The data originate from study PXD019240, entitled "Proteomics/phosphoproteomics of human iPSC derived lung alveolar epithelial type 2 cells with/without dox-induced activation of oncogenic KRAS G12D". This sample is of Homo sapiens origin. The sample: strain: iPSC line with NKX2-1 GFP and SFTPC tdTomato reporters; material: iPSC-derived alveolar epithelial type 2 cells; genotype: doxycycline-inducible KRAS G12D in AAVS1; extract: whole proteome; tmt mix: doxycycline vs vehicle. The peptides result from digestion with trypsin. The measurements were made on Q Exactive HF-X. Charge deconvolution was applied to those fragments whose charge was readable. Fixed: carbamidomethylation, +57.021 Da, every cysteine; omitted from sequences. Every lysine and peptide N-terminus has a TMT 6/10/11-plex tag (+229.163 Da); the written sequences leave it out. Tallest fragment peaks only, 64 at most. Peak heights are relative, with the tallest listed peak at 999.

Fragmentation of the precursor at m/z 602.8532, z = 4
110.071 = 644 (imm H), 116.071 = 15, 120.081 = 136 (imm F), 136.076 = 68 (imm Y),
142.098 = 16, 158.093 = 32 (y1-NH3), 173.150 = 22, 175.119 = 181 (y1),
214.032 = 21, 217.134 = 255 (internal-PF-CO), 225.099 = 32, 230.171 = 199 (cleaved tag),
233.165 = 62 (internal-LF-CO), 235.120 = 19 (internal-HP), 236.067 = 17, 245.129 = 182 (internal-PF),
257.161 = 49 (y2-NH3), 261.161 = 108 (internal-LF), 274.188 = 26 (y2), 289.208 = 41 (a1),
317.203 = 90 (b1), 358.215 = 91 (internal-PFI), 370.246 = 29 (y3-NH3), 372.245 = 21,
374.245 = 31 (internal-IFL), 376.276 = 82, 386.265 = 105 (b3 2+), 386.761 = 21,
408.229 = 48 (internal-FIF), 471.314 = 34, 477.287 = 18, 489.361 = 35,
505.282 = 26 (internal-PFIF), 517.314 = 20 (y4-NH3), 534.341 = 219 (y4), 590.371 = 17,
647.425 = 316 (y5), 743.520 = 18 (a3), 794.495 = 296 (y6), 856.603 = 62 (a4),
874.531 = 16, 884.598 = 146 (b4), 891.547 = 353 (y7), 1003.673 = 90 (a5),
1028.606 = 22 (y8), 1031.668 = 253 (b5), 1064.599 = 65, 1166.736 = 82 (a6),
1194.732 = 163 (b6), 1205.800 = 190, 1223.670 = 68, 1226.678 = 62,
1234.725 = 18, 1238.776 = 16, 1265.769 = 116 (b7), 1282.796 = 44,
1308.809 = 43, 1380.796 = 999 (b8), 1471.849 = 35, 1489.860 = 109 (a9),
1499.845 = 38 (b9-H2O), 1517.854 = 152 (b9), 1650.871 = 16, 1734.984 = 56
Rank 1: SPKLFYADHPFIFLVR
Posterior probability: 99%
Modified residues: only the fixed ones
Chemical formula: C113[13C]8H180N24[15N]2O25
Calculated mass: 2407.3822 Da
Backbone bonds with an ion: 13 of 15
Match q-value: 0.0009
Protein: Serpin H1 (SERPINH1, P50454)
Residues: 378-393
Order not shown by the fragments: P2-K3, F13-L14